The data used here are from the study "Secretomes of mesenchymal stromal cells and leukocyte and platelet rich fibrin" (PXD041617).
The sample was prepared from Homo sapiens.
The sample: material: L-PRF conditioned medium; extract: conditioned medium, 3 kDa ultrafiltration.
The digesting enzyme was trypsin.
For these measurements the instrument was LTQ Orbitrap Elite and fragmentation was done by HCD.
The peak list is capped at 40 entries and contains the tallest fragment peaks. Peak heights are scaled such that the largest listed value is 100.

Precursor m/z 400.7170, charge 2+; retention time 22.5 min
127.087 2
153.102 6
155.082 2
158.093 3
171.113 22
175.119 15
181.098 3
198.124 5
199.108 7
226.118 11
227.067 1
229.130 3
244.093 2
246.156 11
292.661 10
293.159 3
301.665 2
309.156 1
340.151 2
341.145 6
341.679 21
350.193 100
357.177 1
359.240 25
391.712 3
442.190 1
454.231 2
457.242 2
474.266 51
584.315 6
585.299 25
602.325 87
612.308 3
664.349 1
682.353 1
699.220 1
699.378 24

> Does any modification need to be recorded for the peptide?
No modifications to list.

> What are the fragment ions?
175.12 y1, 246.16 y2, 359.24 y3, 474.27 y4, 602.33 y5, 301.67 y5^2, 699.38 y6, 350.19 y6^2, 199.11 b2, 442.19 b4, 158.09 y1-NH3, 229.13 y2-NH3, 457.24 y4-NH3, 584.32 y5-H2O, 585.30 y5-NH3, 292.66 y5-H2O^2, 682.35 y6-NH3, 341.68 y6-NH3^2, 181.10 b2-H2O, 309.16 b3-H2O, 171.11 a2, 391.71 p-H2O^2, 198.12 int. PQ-CO, 226.12 int. PQ, 244.09 int. QD, 341.15 int. PQD, 357.18 int. QDL, 454.23 int. PQDL

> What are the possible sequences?
1. TPQDLAR	99%

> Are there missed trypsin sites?
None.

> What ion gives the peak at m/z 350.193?
That's y6^2 at m/z 350.193, in other words the last 6 residues (PQDLAR), charge 2+.